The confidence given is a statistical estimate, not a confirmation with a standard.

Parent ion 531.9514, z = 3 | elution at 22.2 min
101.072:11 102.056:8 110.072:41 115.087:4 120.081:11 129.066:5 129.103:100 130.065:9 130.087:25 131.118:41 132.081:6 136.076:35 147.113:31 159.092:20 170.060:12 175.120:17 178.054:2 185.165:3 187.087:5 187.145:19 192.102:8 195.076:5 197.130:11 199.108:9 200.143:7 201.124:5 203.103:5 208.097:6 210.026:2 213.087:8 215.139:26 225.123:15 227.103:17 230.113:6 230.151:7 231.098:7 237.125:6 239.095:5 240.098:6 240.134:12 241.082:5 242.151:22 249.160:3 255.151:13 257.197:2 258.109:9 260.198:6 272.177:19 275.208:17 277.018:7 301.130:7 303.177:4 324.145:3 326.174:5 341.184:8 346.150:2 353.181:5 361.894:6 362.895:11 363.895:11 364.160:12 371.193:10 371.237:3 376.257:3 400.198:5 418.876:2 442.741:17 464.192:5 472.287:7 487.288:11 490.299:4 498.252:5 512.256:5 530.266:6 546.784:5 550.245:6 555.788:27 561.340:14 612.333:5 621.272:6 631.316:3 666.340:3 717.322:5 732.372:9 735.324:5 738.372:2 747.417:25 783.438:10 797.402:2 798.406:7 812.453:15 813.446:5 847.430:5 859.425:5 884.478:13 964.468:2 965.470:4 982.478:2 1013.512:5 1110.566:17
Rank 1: LQELPEHWANTKK [99%]
Elemental formula: C72H112N20O21; Calculated mass: 1592.8311 Da; Mass error: +0.8 ppm; Share of listed intensity explained: 47%; Source protein: Dynein axonemal heavy chain 17 (DNAH17, Q9UFH2); Location: 1168-1180; Species: Homo sapiens; Neutral mass: 1592.832 Da
Interpreted peaks: 129.10 [y1-H2O] | 110.07 [imm. H] | 147.11 [y1] | 555.79 [y9++] | 747.42 [y6] | 130.09 [y1-NH3] | 242.15 [b2] | 159.09 [imm. W] | 442.74 [y7++] | 1110.57 [y9] | 275.21 [y2] | 225.12 [b2-NH3] | 561.34 [y5] | 884.48 [y7] | 364.16 [PEH internal] | 101.07 [imm. Q] | 371.19 [b3] | 732.37 [y12-NH3++] | 102.06 [imm. E] | 472.29 [y4-H2O] | 550.25 [PEHW internal] | 612.33 [y10++] | 847.43 [b7] | 1013.51 [y8] | 546.78 [y9-H2O++] | 735.32 [PEHWAN internal] | 498.25 [y8-H2O++] | 353.18 [b3-H2O] | 490.30 [y4] | 376.26 [y3] | 257.20 [y2-H2O] | 346.15 [PEH-H2O internal]

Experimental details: Sample organism: Homo sapiens. Conditions of this sample: material: ejaculated spermatozoa. Protease for the digest: trypsin. These are HCD spectra.